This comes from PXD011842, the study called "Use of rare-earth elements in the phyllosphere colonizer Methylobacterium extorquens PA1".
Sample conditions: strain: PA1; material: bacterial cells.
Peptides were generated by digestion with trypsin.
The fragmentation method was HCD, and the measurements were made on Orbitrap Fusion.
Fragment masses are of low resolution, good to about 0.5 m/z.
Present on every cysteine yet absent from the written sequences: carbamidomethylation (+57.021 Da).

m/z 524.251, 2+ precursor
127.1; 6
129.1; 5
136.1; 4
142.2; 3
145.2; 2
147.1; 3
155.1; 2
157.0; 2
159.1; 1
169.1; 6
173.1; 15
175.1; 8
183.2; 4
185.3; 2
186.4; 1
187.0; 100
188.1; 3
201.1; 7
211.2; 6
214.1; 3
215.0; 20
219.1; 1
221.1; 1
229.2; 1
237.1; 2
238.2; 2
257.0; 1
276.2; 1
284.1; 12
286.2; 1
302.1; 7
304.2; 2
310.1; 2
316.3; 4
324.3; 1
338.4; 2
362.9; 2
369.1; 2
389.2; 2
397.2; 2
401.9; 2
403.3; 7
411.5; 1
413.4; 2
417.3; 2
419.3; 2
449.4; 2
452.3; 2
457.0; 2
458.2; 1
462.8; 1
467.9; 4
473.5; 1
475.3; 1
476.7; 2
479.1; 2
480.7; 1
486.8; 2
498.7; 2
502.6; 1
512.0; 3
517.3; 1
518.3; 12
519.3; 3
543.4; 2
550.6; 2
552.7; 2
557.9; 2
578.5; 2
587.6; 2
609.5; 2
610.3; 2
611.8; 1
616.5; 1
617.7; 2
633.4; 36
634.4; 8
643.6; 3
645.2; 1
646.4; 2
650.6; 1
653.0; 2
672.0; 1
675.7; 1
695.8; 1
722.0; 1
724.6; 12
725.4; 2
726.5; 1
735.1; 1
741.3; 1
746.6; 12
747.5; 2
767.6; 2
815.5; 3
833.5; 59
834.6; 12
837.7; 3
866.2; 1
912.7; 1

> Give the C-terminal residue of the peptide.
R (arginine).

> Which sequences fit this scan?
DVSLDDVER
Assignment confidence: near certain

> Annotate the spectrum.
y1 175.1
a2 187.0
b2 215.0
b3-H2O 284.1
b3 302.1
b4-H2O 397.2
y3 403.3
y4 518.3
y4 isotope 519.3
y5 633.4
y5 isotope 634.4
y6 746.6
y6 isotope 747.5
y7-H2O 815.5
y7 833.5
y7 isotope 834.6

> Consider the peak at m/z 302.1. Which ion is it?
m/z: 302.1 | Ion: b3 | Description: the first 3 residues (DVS), charge 1+

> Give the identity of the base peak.
m/z: 187.0 | Ion: a2 | Description: the first 2 residues (DV), charge 1+, minus CO

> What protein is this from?
Squalene--hopene cyclase (shc, A0A1S1NYH7), residues 19 to 27.

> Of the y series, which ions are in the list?
y1, y3, y4, y5, y6 and y7.